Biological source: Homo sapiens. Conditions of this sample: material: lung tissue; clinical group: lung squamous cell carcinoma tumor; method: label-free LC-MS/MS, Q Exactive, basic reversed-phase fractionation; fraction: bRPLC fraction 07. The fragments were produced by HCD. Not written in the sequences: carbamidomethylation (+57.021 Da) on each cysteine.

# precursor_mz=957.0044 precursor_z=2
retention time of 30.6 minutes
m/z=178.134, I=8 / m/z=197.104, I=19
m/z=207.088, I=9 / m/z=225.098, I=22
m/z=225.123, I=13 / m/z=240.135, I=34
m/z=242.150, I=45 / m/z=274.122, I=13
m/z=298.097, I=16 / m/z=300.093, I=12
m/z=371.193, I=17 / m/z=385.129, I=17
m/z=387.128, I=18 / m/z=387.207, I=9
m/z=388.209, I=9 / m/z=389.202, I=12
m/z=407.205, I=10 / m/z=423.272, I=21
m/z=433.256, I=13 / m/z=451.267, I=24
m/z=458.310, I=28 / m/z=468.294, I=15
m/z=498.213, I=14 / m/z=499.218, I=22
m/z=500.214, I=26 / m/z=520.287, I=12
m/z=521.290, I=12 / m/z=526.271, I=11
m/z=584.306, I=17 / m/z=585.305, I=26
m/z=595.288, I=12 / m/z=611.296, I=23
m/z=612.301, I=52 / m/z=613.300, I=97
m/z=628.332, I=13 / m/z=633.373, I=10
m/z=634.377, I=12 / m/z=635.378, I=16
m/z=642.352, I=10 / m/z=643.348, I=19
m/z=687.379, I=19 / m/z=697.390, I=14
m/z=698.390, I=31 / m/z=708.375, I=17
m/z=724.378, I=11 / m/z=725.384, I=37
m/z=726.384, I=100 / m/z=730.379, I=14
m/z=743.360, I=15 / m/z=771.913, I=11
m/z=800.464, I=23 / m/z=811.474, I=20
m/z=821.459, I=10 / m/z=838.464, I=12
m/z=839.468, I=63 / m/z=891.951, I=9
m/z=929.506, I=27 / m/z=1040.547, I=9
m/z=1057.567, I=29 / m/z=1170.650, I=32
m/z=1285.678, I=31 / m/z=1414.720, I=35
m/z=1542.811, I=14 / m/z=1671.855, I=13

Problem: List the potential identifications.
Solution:
* LQEKEDLQELNDRLAV, 0.99

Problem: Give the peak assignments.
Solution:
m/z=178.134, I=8 unknown / m/z=197.104, I=19 unknown
m/z=207.088, I=9 unknown / m/z=225.098, I=22 unknown
m/z=225.123, I=13 b2-NH3 / m/z=240.135, I=34 unknown
m/z=242.150, I=45 b2 / m/z=274.122, I=13 unknown
m/z=298.097, I=16 unknown / m/z=300.093, I=12 unknown
m/z=371.193, I=17 b3 / m/z=385.129, I=17 unknown
m/z=387.128, I=18 unknown / m/z=387.207, I=9 unknown
m/z=388.209, I=9 unknown / m/z=389.202, I=12 unknown
m/z=407.205, I=10 unknown / m/z=423.272, I=21 unknown
m/z=433.256, I=13 unknown / m/z=451.267, I=24 unknown
m/z=458.310, I=28 y4 / m/z=468.294, I=15 unknown
m/z=498.213, I=14 unknown / m/z=499.218, I=22 unknown
m/z=500.214, I=26 unknown / m/z=520.287, I=12 y9-H2O(2+)
m/z=521.290, I=12 unknown / m/z=526.271, I=11 unknown
m/z=584.306, I=17 unknown / m/z=585.305, I=26 unknown
m/z=595.288, I=12 unknown / m/z=611.296, I=23 unknown
m/z=612.301, I=52 unknown / m/z=613.300, I=97 unknown
m/z=628.332, I=13 b5 / m/z=633.373, I=10 unknown
m/z=634.377, I=12 unknown / m/z=635.378, I=16 unknown
m/z=642.352, I=10 unknown / m/z=643.348, I=19 y11(2+)
m/z=687.379, I=19 y6 / m/z=697.390, I=14 unknown
m/z=698.390, I=31 unknown / m/z=708.375, I=17 unknown
m/z=724.378, I=11 unknown / m/z=725.384, I=37 unknown
m/z=726.384, I=100 unknown / m/z=730.379, I=14 unknown
m/z=743.360, I=15 b6 / m/z=771.913, I=11 y13(2+)
m/z=800.464, I=23 y7 / m/z=811.474, I=20 unknown
m/z=821.459, I=10 unknown / m/z=838.464, I=12 unknown
m/z=839.468, I=63 unknown / m/z=891.951, I=9 y15-NH3(2+)
m/z=929.506, I=27 y8 / m/z=1040.547, I=9 y9-NH3
m/z=1057.567, I=29 y9 / m/z=1170.650, I=32 y10
m/z=1285.678, I=31 y11 / m/z=1414.720, I=35 y12
m/z=1542.811, I=14 y13 / m/z=1671.855, I=13 y14

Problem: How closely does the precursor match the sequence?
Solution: The mass error is +2.1 ppm, as the calculated m/z is 957.0024.